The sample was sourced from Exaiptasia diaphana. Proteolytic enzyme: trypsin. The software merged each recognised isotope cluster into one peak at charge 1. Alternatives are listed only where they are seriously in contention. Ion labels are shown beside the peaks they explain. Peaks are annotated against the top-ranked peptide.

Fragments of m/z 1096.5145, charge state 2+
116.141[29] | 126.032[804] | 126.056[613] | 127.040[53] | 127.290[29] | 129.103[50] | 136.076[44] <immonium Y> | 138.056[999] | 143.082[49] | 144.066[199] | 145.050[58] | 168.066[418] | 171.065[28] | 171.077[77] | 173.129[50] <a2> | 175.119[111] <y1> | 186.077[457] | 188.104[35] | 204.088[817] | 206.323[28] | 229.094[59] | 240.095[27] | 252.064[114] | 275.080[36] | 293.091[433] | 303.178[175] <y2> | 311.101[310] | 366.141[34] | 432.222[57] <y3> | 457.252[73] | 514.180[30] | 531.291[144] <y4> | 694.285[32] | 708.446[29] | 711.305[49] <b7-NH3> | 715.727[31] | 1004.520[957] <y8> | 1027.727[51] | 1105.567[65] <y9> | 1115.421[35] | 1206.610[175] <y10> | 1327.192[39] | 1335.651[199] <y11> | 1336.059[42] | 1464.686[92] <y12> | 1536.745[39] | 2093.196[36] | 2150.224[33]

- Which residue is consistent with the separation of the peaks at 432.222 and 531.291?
  The residue mass of valine (V) is 99.068, which matches the gap of 99.069.

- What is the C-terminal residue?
  Arginine, symbol R.

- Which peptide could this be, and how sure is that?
  SLNNNNAEETTPNYVVEQR
How sure: 99%

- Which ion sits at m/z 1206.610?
  m/z 1206.610 represents y10, namely the last 10 residues (TTPNYVVEQR), charge 1+.

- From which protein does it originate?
  Uncharacterized protein (A0A913XKE9), residues 1042 to 1060 (other genes whose proteins hold it: 1).

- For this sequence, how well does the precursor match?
  m/z calculated: 1096.5144. Resulting error: +0.1 ppm.